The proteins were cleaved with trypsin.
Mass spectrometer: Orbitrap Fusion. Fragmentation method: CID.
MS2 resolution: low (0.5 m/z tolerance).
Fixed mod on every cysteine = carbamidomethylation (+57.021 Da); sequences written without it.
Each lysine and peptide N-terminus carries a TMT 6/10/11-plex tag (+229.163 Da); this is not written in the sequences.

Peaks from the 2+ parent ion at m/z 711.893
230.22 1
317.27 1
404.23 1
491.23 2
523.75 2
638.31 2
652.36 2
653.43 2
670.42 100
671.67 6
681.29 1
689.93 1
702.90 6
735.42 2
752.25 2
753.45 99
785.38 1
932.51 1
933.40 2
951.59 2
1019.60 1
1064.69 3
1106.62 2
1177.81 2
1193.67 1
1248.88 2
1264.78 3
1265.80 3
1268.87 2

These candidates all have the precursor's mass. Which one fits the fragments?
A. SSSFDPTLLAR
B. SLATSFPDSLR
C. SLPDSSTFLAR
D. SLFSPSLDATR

Chosen: A (SSSFDPTLLAR). b and y ions with a match: 14 for A, 4 for B, 5 for C and 3 for D.

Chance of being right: 99%
Ions assigned: 670.42 (y6), 702.90 (p-H2O^2), 753.45 (b5), 1064.69 (b8), 1106.62 (y10), 1248.88 (b10)